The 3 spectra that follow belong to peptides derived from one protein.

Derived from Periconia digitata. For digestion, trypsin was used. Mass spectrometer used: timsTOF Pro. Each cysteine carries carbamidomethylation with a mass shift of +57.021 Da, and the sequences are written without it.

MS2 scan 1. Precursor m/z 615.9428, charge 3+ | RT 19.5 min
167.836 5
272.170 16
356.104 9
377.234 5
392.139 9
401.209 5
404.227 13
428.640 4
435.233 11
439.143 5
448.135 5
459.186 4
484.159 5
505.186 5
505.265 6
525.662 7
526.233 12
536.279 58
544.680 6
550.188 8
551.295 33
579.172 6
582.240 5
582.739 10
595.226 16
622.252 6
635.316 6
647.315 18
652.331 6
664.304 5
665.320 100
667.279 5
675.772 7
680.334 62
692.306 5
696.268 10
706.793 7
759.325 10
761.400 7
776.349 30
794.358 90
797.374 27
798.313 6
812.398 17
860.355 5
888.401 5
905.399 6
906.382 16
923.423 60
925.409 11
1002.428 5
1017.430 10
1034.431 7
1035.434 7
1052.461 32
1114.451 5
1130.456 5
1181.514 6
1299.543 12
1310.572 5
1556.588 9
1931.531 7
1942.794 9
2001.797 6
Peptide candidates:
- KQFFEDQEEETYPR (0.99)
Peaks accounted for: 272.17 = y2, 435.23 = y3, 536.28 = y4, 665.32 = y5, 794.36 = y6, 526.23 = y8 2+, 404.23 = b3, 551.30 = b4, 680.33 = b5, 923.42 = b7, 1052.46 = b8, 1181.51 = b9, 647.32 = y5-H2O, 776.35 = y6-H2O, 1034.43 = y8-NH3, 905.40 = b7-H2O, 1035.43 = b8-NH3, 582.74 = b9-NH3 2+

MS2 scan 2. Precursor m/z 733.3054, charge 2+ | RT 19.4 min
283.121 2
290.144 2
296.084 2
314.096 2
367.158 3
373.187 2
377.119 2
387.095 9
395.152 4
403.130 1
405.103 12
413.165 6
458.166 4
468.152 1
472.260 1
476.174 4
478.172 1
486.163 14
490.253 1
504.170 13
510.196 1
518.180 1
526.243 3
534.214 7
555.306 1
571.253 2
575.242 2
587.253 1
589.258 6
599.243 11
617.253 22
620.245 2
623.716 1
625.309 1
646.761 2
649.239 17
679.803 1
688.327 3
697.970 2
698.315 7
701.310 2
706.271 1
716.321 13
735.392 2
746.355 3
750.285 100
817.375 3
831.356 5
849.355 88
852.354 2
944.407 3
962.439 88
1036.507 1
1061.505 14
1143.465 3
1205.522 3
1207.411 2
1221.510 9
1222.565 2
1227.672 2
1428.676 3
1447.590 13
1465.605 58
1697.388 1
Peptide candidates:
- EDCVLVTDEDDR (0.99)
Peaks accounted for: 290.14 = y2, 534.21 = y4, 649.24 = y5, 750.29 = y6, 849.36 = y7, 962.44 = y8, 1061.51 = y9, 405.10 = b3, 504.17 = b4, 617.25 = b5, 716.32 = b6, 817.38 = b7, 831.36 = y7-H2O, 387.10 = b3-H2O, 486.16 = b4-H2O, 599.24 = b5-H2O, 698.32 = b6-H2O, 589.26 = a5, 688.33 = a6, 1465.61 = precursor, 373.19 = internal CVL

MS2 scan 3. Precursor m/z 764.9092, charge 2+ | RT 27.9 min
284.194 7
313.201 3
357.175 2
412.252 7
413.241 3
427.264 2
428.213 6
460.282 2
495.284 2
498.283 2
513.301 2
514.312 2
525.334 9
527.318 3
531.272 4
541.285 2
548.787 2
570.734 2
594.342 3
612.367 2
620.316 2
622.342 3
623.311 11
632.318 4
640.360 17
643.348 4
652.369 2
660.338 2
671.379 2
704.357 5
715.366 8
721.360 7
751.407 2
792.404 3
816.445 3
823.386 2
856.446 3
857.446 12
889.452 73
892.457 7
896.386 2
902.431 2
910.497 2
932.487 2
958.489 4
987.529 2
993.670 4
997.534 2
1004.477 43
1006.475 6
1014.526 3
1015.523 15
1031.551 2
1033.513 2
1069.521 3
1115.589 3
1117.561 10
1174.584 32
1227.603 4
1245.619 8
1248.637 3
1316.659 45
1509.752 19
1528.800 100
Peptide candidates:
- VIAAGLDPATCSVVR (0.99)
Peaks accounted for: 460.28 = y4, 620.32 = y5, 721.36 = y6, 792.40 = y7, 889.45 = y8, 1004.48 = y9, 1117.56 = y10, 1174.58 = y11, 1245.62 = y12, 623.31 = y12 2+, 1316.66 = y13, 715.37 = y14 2+, 284.19 = b3, 412.25 = b5, 525.33 = b6, 640.36 = b7, 1069.52 = b11, 1227.60 = y12-H2O, 622.34 = b7-H2O, 612.37 = a7, 1528.80 = precursor, 357.18 = internal AGLD

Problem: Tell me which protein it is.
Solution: CBS-domain-containing protein (PDIGIT_LOCUS11609, A0A9W4XUU2).

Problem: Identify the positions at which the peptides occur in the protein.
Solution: EDCVLVTDEDDR (120-131), VIAAGLDPATCSVVR (314-328), KQFFEDQEEETYPR (602-615).

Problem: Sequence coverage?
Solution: Coverage = 41/660 residues = 6%.